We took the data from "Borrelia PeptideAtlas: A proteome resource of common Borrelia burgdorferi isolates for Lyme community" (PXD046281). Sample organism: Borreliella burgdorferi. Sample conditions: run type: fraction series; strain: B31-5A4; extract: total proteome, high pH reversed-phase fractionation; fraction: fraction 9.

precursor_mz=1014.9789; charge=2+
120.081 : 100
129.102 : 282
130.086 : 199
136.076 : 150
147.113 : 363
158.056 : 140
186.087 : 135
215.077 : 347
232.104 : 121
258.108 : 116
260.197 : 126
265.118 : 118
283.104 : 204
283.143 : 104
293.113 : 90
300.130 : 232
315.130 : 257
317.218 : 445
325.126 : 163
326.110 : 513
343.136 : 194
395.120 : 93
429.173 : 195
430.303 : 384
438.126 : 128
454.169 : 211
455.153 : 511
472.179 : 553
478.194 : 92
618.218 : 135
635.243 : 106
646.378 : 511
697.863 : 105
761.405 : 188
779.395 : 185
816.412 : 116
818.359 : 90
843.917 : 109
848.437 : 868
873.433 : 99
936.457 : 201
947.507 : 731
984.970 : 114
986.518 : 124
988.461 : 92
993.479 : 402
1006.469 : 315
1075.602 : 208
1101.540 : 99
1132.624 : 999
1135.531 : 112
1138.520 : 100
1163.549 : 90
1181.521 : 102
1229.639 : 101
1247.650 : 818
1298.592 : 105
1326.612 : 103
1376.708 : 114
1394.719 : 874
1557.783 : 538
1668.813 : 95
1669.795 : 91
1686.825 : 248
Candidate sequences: {"[+42.0106]-N[+0.9840]GQEYFDGKVSDSELGIK": "99%"}
Modified residues: acetylation on the N-terminus and deamidation on N1 | Calculated mass: 2027.9324 Da | Error: +5.4 ppm | Explained intensity: 65% | Cleavages seen: 15 of 17 | Precursor neutral mass: 2027.943 Da
Marked peaks:
immonium F: 120.081
y1-18: 129.102
y1-17: 130.086
immonium Y: 136.076
y1: 147.113
internal GQ: 186.087
internal QE: 258.108
y2: 260.197
internal EY-28: 265.118
internal EY: 293.113
a3: 315.130
y3: 317.218
y4: 430.303
internal GQEY: 478.194
y6: 646.378
y13^2: 697.863
y7: 761.405
y14^2: 779.395
y15^2: 843.917
y8: 848.437
y17^2: 936.457
y9: 947.507
prec-17^2: 1006.469
y10: 1075.602
y11: 1132.624
b10: 1181.521
y12-18: 1229.639
y12: 1247.650
y13-18: 1376.708
y13: 1394.719
y14: 1557.783
y15-18: 1668.813
y15-17: 1669.795
y15: 1686.825